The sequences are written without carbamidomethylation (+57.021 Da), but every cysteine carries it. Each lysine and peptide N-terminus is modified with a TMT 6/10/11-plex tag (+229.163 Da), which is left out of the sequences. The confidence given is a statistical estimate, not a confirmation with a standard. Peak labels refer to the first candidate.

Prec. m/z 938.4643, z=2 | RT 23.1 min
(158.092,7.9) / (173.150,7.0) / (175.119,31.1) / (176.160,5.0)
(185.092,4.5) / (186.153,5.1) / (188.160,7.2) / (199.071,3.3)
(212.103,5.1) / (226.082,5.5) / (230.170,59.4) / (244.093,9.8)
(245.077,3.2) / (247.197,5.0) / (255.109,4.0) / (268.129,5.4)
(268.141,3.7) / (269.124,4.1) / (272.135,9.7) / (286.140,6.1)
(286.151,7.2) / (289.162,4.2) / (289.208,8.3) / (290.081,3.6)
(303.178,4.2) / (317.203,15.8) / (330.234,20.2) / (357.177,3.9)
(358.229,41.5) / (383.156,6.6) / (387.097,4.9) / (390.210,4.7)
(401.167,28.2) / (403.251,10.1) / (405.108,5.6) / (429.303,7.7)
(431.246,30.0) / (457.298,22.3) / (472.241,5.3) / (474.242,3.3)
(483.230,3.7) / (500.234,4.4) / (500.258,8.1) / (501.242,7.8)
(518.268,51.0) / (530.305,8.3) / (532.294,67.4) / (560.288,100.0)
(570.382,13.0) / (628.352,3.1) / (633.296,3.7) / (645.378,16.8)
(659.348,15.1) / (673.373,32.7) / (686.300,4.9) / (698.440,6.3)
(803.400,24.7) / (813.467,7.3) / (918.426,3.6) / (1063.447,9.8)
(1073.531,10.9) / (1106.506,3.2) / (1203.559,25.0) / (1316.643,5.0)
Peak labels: 560.29 is b3, 532.29 is a3, 230.17 is intact tag, 518.27 is y4, 673.37 is b4, 175.12 is y1, 431.25 is b2, 401.17 is int PSTD, 1203.56 is y11, 803.40 is y7, 645.38 is a4, 317.20 is b1, 1073.53 is b8, 403.25 is a2, 244.09 is int NE, 272.14 is y2-NH3, 289.21 is a1, 500.26 is y4-H2O, 158.09 is y1-NH3, 501.24 is y4-NH3, 286.14 is int PST, 226.08 is int NE-H2O, 268.13 is int PST-H2O, 1316.64 is y12, 390.21 is y3, 185.09 is int PS, 500.23 is int PSTDV, 289.16 is y2, 357.18 is int NEI, 633.30 is y5, 918.43 is y8, 1106.51 is y10
First choice: SNEIPSTDVADQTNR (secure, 99%)
PTMs: only the fixed ones
Formula: C73[13C]4H127N22[15N]O31
Calculated monoisotopic mass: 1874.9173 Da
Error: -1.7 ppm
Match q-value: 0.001
Measured neutral mass: 1874.914 Da
Residues the ladder does not order: S6-T7, V9-A10

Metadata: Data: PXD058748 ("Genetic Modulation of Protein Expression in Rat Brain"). Organism(s): Rattus norvegicus. The proteins underwent trypsin digestion. MS2 spectra: HCD, acquired on Orbitrap Fusion.